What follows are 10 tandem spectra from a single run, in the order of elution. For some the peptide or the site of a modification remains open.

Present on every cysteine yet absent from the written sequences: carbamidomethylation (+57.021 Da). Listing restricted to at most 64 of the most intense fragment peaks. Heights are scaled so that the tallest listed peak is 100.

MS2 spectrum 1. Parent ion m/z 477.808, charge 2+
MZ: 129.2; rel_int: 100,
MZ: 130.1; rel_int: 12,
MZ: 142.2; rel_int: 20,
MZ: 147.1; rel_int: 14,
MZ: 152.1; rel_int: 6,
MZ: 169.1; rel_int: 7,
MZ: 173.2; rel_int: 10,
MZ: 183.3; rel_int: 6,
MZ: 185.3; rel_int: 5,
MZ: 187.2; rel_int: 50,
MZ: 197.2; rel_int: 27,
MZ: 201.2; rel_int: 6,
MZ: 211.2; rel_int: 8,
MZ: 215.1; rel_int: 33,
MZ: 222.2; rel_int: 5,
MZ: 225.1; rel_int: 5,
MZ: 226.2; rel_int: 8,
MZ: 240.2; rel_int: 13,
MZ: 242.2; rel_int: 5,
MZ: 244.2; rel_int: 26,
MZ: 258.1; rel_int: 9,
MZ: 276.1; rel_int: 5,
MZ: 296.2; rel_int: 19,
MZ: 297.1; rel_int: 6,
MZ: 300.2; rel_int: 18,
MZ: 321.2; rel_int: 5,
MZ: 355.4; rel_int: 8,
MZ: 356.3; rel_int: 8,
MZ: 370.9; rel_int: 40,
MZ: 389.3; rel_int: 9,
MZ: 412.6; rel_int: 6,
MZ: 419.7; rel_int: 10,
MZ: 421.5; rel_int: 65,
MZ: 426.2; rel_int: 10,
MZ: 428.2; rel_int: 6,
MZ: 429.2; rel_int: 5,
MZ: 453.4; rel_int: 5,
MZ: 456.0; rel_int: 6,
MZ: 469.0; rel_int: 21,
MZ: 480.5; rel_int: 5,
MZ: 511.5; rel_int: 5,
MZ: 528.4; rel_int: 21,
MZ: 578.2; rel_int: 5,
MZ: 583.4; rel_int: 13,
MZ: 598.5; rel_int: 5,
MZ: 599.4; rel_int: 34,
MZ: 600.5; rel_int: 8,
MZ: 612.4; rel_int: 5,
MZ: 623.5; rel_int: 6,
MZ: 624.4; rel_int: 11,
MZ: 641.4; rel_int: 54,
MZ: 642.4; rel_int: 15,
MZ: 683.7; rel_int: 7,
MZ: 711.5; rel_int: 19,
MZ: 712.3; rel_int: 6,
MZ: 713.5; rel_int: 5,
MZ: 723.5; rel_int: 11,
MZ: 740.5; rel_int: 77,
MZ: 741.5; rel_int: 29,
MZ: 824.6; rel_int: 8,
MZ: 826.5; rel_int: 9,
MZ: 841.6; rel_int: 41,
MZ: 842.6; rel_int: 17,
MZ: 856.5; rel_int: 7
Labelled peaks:
* 129.2 = y1-18
* 147.1 = y1
* 225.1 = b2-17
* 226.2 = y2-18
* 242.2 = b2
* 244.2 = y2
* 355.4 = b3
* 469.0 = prec-18^2
* 583.4 = y5-17
* 598.5 = b5
* 711.5 = b6
* 712.3 = b6 13C
* 826.5 = y7
Possible sequences:
#1 QLLSRLPK | 45%
#2 QILSRLPK | 45%
The I/L forms fit the peaks equally well.

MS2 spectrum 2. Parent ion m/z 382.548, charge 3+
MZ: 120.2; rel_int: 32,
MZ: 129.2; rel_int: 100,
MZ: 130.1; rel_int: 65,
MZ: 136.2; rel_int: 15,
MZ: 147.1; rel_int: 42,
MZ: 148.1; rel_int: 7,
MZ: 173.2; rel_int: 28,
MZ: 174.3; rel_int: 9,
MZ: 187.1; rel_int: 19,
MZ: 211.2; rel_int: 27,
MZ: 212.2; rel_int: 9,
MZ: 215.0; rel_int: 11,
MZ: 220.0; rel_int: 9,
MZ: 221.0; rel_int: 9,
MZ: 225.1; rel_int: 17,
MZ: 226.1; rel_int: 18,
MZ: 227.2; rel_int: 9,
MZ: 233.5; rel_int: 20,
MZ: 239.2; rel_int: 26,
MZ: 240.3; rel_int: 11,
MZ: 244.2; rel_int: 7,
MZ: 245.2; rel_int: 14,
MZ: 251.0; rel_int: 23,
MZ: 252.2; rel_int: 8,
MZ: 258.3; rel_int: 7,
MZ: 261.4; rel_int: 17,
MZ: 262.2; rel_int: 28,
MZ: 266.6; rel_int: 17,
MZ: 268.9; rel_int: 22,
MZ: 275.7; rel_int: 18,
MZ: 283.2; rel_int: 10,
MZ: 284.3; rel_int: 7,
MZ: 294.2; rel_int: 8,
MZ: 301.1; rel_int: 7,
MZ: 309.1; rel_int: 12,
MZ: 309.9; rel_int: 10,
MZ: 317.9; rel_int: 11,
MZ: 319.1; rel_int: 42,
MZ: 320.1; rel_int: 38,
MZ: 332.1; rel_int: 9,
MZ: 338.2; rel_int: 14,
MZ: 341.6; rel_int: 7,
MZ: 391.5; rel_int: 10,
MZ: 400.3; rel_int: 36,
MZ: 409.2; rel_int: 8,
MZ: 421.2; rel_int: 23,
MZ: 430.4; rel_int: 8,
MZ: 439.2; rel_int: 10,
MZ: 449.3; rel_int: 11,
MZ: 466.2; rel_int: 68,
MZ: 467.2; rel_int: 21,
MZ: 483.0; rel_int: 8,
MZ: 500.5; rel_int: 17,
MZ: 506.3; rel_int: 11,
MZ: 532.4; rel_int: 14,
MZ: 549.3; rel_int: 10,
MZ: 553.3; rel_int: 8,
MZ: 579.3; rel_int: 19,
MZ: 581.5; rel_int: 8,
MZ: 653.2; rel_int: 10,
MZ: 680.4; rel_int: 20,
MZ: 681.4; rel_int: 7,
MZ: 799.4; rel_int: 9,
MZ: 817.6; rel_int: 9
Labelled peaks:
* 129.2 = y1-18
* 136.2 = imm. Y
* 147.1 = y1
* 211.2 = b3^2
* 400.3 = b7^2
* 421.2 = b3
* 500.5 = b9^2
* 799.4 = b7
Possible sequences:
#1 YEKAIGHLSK | 30%

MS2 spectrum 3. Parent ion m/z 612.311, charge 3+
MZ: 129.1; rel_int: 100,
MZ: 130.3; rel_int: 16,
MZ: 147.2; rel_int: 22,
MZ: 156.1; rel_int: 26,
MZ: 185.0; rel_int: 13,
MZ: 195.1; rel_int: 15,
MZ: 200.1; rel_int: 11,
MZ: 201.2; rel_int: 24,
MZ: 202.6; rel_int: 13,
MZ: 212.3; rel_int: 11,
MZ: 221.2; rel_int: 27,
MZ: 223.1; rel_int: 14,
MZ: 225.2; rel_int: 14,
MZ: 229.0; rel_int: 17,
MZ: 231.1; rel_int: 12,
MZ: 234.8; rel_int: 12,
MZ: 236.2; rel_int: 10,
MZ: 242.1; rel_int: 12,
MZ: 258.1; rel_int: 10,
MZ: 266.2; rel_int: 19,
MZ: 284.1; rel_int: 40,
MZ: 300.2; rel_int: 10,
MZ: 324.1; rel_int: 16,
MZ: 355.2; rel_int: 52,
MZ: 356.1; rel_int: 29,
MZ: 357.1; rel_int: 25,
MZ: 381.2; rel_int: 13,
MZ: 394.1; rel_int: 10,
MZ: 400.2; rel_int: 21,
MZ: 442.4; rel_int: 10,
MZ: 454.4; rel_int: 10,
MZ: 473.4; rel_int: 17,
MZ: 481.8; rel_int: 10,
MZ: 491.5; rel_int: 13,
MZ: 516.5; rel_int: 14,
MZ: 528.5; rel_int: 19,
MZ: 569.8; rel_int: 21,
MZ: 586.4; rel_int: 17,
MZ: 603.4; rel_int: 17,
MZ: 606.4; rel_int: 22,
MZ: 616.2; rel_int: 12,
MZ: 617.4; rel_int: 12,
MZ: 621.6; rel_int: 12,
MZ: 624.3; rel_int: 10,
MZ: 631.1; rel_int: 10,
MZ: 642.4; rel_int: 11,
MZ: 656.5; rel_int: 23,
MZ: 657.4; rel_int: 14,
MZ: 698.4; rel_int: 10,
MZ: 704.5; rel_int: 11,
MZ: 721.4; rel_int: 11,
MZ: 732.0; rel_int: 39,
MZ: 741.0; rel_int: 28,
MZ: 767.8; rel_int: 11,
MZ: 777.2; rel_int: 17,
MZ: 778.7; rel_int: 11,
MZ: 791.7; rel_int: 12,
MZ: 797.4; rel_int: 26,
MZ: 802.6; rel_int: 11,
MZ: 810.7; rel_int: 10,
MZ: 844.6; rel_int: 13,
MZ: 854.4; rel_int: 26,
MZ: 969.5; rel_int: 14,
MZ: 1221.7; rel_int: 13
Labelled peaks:
* 129.1 = y1-18
* 147.2 = y1
* 200.1 = y3^2
* 225.2 = b2-17
* 242.1 = b2
* 266.2 = y2-18
* 284.1 = y2
* 355.2 = b3
* 381.2 = y3-18
* 394.1 = b10^3
* 569.8 = y15^3
* 606.4 = prec-18^3
* 656.5 = y6
* 732.0 = y13-18^2
* 741.0 = y13^2
* 797.4 = y14^2
* 854.4 = y15^2
Possible sequences:
#1 KLIDDYDSTKSGLDHK | 80%
#2 KEGSGLGFSVAGGTDVEPK | 15%
The evidence is split between these peptides.

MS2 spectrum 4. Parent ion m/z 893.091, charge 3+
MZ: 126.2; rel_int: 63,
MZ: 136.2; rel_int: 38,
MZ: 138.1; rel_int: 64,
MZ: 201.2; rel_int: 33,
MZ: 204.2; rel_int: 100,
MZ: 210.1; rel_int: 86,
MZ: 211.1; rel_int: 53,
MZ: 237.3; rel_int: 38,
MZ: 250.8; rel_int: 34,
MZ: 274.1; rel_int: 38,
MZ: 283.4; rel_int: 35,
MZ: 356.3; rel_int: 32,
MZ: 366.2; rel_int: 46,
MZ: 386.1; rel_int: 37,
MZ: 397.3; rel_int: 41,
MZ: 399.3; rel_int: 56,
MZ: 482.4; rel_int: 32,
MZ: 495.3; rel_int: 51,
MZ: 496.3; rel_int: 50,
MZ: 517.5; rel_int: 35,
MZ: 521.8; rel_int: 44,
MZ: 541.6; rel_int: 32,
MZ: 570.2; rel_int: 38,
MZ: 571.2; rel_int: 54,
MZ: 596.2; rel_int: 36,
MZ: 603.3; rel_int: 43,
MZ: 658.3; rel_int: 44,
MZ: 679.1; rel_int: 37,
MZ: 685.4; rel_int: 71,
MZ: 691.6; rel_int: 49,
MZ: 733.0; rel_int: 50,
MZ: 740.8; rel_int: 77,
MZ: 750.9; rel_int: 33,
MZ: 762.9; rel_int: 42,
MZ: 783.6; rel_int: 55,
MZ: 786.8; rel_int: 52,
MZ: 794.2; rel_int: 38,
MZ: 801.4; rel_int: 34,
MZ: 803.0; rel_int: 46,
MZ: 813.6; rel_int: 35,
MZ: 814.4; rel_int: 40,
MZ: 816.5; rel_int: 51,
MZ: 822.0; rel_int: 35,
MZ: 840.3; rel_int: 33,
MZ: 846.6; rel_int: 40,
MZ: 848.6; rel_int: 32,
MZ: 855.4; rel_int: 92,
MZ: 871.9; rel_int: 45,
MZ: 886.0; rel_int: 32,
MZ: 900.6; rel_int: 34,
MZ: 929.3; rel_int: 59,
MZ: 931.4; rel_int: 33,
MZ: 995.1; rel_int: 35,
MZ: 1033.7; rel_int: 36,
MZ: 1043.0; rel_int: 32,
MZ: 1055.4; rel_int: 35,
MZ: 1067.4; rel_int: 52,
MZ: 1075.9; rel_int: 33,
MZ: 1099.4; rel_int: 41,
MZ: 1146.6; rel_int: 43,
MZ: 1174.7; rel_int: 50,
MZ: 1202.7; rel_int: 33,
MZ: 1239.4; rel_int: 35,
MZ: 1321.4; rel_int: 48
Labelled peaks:
* 136.2 = imm. Y
* 201.2 = b2
* 570.2 = y6
* 679.1 = y13^2
* 685.4 = y7
* 803.0 = y15^2
* 871.9 = y16^2
* 929.3 = y17^2
* 931.4 = y9
* 1067.4 = y19^2
* 1174.7 = y22^2 or b11
* 1239.4 = y23^2
Possible sequences:
#1 LSEGASYLDHTFPAEKMDDAVAPGR | 90%
Elemental formula: C116H177N31O40S
Theoretical neutral mass: 2676.2490 Da
Explained intensity: 19%

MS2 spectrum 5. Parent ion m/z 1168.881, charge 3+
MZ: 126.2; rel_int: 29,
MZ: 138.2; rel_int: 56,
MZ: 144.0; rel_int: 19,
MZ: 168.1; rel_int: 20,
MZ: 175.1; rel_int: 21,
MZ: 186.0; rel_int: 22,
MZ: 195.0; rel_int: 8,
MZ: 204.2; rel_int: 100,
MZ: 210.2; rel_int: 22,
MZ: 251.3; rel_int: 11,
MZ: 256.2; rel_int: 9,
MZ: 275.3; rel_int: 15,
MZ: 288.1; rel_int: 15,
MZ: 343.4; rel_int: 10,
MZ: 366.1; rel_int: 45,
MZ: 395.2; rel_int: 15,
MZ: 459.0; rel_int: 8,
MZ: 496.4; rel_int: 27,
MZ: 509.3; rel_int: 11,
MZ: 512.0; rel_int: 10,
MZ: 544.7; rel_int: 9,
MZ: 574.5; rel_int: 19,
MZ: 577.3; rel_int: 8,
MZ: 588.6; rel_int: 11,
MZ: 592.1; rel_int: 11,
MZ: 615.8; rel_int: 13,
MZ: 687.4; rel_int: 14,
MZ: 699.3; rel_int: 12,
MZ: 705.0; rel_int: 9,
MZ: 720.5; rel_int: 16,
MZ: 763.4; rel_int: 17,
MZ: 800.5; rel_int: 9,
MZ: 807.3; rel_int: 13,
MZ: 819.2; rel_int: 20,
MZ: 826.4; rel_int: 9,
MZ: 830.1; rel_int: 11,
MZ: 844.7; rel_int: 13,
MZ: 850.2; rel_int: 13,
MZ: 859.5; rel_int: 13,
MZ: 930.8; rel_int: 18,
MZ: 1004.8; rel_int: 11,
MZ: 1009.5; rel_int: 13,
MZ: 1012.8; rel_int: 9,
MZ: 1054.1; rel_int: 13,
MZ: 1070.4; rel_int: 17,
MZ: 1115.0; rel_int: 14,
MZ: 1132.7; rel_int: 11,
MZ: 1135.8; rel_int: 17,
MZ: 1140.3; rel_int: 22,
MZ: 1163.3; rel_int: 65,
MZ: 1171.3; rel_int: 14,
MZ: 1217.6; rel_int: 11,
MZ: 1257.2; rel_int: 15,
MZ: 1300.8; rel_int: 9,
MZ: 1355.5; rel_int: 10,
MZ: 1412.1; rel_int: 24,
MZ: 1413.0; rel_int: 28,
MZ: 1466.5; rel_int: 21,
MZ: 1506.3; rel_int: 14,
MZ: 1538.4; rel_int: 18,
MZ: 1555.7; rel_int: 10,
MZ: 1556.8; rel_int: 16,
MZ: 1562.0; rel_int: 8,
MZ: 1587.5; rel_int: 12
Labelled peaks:
* 175.1 = y1
* 395.2 = b4
* 496.4 = b5
* 574.5 = y5
* 687.4 = y6
* 844.7 = b23^3
* 930.8 = b17^2
* 1054.1 = y18^2
* 1132.7 = b11
* 1135.8 = b21-18^2
* 1140.3 = y30^3
* 1163.3 = prec-18^3
* 1217.6 = y10
* 1257.2 = b23-18^2
* 1466.5 = b26^2
* 1555.7 = y27^2
Possible sequences:
#1 SGHLTSVHSPEEHSFINSFGHENTWIGLNDR | 90%
Elemental formula: C153H222N46O50
Theoretical neutral mass: 3503.6243 Da
Explained intensity: 28%

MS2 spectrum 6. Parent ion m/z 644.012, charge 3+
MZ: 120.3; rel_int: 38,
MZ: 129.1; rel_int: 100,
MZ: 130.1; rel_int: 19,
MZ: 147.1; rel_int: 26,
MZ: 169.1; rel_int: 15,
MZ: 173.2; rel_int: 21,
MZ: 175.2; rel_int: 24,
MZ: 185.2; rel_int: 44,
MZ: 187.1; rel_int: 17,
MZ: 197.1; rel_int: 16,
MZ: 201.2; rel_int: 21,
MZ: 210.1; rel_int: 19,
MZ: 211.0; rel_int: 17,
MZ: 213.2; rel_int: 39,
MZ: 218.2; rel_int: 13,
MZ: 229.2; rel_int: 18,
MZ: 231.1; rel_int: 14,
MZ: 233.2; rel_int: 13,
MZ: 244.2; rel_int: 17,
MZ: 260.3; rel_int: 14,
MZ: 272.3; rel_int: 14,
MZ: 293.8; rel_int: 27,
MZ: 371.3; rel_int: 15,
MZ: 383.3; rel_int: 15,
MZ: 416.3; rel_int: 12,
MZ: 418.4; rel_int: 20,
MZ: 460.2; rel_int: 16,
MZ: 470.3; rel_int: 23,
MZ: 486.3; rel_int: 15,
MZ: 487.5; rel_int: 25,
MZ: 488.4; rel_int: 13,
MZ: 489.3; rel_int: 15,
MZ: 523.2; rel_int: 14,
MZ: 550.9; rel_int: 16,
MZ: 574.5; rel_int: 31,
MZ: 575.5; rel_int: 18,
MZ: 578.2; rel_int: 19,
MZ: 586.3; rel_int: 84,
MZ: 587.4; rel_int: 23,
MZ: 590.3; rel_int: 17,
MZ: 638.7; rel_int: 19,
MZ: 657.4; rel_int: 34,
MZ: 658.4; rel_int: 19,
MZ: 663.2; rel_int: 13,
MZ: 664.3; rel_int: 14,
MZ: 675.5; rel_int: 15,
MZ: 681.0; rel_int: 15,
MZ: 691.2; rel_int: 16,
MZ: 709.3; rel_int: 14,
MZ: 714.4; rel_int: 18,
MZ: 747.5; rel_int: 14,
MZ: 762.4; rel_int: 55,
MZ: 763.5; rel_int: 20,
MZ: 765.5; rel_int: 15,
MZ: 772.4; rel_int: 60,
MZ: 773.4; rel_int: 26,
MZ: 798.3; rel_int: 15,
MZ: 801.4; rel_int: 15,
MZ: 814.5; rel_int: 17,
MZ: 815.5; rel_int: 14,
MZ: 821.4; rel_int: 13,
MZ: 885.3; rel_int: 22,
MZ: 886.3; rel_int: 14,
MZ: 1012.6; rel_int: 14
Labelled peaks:
* 129.1 = y1-18
* 147.1 = y1
* 185.2 = a2
* 213.2 = b2
* 244.2 = y5^2
* 260.3 = y2
* 470.3 = y5-17
* 487.5 = y5
* 574.5 = y6
* 657.4 = y7-18
* 658.4 = y7-18 13C
* 675.5 = y7
* 681.0 = y14^2
* 762.4 = y8
* 763.5 = y8 13C
Possible sequences:
#1 VLEPMPSTAEISTSGAVLK | 90%
Elemental formula: C84H144N20O29S
Theoretical neutral mass: 1929.0129 Da
Explained intensity: 33%

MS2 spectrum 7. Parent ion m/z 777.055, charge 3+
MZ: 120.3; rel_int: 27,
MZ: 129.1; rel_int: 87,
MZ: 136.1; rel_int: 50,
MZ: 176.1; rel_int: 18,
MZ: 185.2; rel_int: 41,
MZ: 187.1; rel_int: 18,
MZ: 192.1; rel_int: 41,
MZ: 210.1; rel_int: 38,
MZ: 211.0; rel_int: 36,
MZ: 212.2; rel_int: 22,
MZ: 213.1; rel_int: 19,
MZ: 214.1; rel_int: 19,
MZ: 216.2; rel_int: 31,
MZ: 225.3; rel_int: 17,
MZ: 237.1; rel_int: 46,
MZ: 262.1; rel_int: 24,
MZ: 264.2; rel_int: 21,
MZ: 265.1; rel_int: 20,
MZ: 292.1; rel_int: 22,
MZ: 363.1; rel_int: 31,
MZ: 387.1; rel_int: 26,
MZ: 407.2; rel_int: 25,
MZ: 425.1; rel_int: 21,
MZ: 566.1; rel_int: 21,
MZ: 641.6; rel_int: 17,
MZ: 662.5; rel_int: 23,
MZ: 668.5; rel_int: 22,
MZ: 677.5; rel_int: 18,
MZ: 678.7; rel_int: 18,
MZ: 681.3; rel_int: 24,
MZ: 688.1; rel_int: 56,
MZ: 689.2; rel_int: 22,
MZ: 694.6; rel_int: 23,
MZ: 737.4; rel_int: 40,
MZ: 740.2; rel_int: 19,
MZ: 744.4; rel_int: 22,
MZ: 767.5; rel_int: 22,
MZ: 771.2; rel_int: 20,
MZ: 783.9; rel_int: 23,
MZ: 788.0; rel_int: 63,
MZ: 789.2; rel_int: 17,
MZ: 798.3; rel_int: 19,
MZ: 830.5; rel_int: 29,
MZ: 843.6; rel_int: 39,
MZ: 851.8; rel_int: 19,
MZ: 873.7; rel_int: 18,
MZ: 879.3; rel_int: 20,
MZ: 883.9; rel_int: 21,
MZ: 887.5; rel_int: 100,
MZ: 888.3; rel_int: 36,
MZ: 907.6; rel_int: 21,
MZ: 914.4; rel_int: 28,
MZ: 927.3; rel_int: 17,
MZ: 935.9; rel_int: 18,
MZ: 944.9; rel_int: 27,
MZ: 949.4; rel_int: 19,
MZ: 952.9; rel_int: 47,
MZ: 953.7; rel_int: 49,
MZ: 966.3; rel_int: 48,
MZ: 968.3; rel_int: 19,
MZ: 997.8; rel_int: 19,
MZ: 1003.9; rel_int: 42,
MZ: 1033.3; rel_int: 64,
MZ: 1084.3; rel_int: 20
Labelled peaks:
* 136.1 = imm. Y
* 237.1 = a2
* 387.1 = y3
* 407.2 = b3-18
* 425.1 = b3
* 688.1 = y13^2
* 737.4 = y14^2
* 771.2 = prec-18^3
* 788.0 = y15^2
* 887.5 = y17^2
* 952.9 = y18^2
* 1033.3 = y19^2
Possible sequences:
#1 YTCMAQTVVDSASKEATVLVR | 90%
Elemental formula: C98H165N27O34S2
Theoretical neutral mass: 2328.1454 Da
Explained intensity: 29%

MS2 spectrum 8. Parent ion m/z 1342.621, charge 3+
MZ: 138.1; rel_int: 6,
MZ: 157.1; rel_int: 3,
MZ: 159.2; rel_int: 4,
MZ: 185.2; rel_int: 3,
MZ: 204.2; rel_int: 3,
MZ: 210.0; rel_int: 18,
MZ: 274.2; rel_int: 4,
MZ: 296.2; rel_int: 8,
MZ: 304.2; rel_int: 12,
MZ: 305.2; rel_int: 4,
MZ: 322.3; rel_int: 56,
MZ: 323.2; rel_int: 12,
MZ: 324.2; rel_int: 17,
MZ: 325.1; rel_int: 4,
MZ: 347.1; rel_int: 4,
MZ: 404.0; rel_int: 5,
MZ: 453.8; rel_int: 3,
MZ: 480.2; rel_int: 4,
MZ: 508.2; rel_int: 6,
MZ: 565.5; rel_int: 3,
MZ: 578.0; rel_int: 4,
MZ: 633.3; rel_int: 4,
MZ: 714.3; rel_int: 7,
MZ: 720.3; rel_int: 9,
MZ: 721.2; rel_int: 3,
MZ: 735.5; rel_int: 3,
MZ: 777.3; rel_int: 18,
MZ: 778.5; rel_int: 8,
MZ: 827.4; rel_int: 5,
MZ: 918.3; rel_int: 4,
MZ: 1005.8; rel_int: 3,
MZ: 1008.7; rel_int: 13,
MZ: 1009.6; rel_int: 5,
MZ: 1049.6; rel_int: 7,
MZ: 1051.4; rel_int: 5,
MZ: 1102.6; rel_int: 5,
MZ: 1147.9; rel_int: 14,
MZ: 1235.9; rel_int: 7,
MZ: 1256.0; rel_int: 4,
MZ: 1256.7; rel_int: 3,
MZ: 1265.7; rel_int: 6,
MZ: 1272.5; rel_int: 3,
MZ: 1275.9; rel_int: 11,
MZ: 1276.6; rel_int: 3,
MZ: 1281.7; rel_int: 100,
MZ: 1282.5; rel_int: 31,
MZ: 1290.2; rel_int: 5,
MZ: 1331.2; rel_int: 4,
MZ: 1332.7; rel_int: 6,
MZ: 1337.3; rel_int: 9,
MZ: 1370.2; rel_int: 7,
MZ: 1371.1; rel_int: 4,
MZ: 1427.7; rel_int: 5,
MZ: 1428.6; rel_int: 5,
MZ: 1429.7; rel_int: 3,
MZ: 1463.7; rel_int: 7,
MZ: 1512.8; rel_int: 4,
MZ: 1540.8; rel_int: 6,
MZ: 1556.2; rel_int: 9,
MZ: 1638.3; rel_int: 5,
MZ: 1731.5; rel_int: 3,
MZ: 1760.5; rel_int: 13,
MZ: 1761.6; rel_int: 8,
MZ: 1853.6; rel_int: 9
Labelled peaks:
* 159.2 = imm. W
* 185.2 = b2
* 304.2 = y2-18 or b3-18
* 322.3 = y2 or b3
* 480.2 = a4
* 508.2 = b4
* 714.3 = y13^2
* 720.3 = y6
* 721.2 = y6 13C
* 777.3 = y7
* 778.5 = y7 13C
* 827.4 = y15^2
* 1008.7 = y18^2
* 1049.6 = y10
* 1102.6 = b10
* 1147.9 = y20^2
* 1281.7 = y34^3
* 1427.7 = y13
* 1428.6 = y13 13C
* 1540.8 = y14
* 1556.2 = y28^2
* 1731.5 = y31^2
Possible sequences:
#1 SPHWGSTYSVSVVETDYDQYALLYSQGSKGPGEDFR | 90%
Elemental formula: C180H257N45O61
Theoretical neutral mass: 4024.8392 Da
Explained intensity: 52%

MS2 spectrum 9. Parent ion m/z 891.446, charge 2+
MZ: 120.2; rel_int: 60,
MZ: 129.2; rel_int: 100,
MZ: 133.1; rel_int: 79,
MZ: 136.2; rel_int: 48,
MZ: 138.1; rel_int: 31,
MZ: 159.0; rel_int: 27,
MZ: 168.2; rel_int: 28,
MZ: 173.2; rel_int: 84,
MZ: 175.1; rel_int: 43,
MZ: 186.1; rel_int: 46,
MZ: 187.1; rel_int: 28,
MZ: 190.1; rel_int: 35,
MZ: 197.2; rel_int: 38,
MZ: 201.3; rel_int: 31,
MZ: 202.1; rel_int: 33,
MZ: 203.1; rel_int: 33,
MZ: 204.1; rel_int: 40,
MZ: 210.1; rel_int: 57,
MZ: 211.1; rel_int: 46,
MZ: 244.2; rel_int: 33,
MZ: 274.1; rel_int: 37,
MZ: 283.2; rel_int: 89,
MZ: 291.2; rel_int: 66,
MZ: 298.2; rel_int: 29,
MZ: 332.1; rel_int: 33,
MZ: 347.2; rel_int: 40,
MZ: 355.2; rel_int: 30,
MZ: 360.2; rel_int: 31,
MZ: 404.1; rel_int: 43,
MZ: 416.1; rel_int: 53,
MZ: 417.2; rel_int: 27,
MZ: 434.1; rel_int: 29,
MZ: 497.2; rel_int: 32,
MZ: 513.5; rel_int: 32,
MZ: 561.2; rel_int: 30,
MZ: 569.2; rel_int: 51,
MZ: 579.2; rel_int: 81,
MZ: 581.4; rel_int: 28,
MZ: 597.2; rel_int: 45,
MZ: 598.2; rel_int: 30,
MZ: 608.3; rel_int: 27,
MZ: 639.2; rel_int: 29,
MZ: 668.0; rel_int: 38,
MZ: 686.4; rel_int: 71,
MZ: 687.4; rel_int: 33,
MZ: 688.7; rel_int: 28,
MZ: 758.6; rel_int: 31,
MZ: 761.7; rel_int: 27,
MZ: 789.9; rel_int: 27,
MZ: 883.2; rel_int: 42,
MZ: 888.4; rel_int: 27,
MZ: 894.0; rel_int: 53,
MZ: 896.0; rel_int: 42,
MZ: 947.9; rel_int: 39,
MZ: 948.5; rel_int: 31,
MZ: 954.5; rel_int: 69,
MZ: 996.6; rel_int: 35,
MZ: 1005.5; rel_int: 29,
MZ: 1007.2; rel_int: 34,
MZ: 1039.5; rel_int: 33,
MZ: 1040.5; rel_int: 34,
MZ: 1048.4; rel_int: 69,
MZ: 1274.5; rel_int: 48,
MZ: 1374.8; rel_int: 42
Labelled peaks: no ion series assigned
Possible sequences: not identified

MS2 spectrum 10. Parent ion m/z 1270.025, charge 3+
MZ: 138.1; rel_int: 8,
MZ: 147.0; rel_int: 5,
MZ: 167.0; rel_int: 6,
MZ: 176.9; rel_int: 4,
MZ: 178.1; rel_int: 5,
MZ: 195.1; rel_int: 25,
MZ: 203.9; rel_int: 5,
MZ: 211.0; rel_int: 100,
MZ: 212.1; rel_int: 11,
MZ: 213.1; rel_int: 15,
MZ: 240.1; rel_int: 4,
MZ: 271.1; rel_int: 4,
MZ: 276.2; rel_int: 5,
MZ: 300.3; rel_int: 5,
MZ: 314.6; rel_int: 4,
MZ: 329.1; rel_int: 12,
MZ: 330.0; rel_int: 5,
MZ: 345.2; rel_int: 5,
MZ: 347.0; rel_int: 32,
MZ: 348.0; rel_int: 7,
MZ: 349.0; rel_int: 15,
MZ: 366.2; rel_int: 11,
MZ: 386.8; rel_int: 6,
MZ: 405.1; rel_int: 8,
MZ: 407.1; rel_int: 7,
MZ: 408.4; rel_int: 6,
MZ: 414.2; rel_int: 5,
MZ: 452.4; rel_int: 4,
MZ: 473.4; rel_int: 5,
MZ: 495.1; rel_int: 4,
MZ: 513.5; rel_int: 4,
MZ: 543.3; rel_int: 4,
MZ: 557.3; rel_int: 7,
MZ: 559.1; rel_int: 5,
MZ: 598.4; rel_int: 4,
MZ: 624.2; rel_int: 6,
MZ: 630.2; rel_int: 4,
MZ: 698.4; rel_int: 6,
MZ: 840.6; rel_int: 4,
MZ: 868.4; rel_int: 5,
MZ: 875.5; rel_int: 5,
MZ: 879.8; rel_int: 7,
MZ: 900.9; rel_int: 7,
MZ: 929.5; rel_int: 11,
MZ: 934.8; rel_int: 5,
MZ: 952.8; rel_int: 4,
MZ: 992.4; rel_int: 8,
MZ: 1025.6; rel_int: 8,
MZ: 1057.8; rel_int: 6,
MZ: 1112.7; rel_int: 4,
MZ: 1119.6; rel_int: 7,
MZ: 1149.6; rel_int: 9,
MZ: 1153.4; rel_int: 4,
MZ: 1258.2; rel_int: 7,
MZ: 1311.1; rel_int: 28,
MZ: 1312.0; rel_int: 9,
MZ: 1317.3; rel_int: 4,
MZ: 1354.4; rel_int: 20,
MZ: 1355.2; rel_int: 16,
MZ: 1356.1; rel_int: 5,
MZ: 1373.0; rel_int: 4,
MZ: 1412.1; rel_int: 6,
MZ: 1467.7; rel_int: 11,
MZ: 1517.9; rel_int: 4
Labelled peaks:
* 147.0 = a2
* 213.1 = y3^2
* 276.2 = b3
* 345.2 = b4-18
* 543.3 = b6-18
* 875.5 = b9
* 1112.7 = y21^2
* 1149.6 = y33^3
* 1311.1 = y25^2
* 1354.4 = y26^2
* 1467.7 = b15-18 or y28^2
Possible sequences:
#1 SSTSPTTNVLLSPLSVATALSALSLGAEQRTESIIHR | 60%

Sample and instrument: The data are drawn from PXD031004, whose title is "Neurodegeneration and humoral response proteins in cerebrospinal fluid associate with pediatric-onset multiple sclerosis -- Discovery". The sample is from Homo sapiens. Experimental condition: material: cerebrospinal fluid; time: first demyelinating attack. For digestion, trypsin was used. Data acquired on Orbitrap Fusion. Fragment tolerance: 0.5 m/z.